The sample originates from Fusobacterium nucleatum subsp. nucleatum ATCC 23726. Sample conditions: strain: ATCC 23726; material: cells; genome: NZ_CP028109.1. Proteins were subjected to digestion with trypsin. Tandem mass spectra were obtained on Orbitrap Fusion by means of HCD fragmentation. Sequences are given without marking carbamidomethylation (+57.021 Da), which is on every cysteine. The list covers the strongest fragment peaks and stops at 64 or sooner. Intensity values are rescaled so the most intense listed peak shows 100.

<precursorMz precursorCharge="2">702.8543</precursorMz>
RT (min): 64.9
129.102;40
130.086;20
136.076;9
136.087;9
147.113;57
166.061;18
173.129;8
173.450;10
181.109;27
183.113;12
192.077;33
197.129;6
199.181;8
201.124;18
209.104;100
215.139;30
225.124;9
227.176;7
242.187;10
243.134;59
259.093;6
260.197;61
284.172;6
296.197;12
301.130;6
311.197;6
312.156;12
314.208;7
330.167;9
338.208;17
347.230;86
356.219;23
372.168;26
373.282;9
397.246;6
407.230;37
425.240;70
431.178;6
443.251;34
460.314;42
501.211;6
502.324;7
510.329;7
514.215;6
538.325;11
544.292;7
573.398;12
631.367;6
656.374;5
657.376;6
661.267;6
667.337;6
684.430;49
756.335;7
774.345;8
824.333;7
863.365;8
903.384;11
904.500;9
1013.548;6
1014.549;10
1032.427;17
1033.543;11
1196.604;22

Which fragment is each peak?
129.102 is y1-18; 130.086 is y1-17; 136.076 is Imm-Y; 147.113 is y1; 181.109 is a2; 209.104 is b2; 242.187 is y2-18; 260.197 is y2; 338.208 is internal-EIL-18; 356.219 is internal-EIL; 372.168 is b3; 373.282 is y3; 431.178 is internal-TAEE; 501.211 is b4; 502.324 is y4; 631.367 is y5; 667.337 is y11^2; 756.335 is b7-18; 774.345 is b7; 903.384 is b8; 904.500 is y8; 1032.427 is b9; 1033.543 is y9; 1196.604 is y10

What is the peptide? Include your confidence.
AHYETTAEEILK, probability 99%

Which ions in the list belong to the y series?
y1, y2, y3, y4, y5, y8, y9, y10 and y11.

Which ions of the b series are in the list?
b2, b3, b4, b7, b8 and b9.

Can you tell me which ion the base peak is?
The m/z 209.104 peak is b2, meaning the first 2 residues (AH), charge 1+.